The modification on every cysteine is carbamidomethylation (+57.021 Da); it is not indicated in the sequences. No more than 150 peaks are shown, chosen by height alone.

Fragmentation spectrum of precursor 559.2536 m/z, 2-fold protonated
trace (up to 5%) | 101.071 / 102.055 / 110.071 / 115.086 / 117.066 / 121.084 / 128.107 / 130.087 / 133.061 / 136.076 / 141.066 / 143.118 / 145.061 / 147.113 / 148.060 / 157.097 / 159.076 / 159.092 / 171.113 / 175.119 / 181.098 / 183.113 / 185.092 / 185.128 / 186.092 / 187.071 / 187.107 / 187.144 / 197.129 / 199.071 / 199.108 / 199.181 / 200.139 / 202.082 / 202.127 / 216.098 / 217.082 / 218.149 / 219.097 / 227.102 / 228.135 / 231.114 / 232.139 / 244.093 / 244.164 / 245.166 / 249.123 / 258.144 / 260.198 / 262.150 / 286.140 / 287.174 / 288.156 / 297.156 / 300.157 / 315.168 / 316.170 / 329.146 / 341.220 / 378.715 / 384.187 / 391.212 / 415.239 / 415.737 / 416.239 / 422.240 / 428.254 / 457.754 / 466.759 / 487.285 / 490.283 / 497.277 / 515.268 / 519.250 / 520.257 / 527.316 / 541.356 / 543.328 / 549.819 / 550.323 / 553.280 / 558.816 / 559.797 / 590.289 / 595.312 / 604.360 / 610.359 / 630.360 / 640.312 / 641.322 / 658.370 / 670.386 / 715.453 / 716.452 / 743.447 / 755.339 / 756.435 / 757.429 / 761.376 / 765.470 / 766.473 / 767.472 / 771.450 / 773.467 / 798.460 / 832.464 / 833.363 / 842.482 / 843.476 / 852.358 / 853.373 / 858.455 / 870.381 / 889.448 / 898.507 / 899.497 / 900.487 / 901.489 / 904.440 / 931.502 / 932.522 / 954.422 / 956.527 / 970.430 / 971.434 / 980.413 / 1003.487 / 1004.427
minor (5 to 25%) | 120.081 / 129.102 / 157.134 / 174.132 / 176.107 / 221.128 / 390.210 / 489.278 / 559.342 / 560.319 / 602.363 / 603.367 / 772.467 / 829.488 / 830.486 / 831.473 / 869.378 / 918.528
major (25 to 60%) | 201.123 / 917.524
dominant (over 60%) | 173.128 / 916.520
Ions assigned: y1 (147.11), y2 (218.15), y4 (422.24), y5 (553.28), y6 (640.31), y7 (755.34), y8 (869.38), y9 (970.43), b2 (249.12), y1-H2O (129.10), y1-NH3 (130.09), y2-H2O (200.14), y2-NH3 (201.12), y8-NH3 (852.36), b2-H2O (231.11), a2 (221.13), F immonium (120.08), F immonium iso1 (121.08), y2-NH3 iso1 (202.13), y8 iso1 (870.38), y9 iso1 (971.43)
Top hit: FTNDSMGFAK
Confidence: 99%
Modifications: none
Theoretical neutral mass: 1116.4910 Da
Precursor error: +1.5 ppm
Bonds covered: 8 of 9
Further peaks fit a co-eluting peptide: TVSGGLLVQSR/2 at m/z 558.82, with y1 (175.12), y2 (262.15), b3 (288.16), y3 (390.21), y4 (489.28), y5 (602.36), y7 (772.47), y8 (829.49), y9 (916.52)

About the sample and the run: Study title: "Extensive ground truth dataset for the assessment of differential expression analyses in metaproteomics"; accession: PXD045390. The enzyme used for digestion was trypsin. Instrument = Orbitrap Exploris 480; fragmentation = HCD.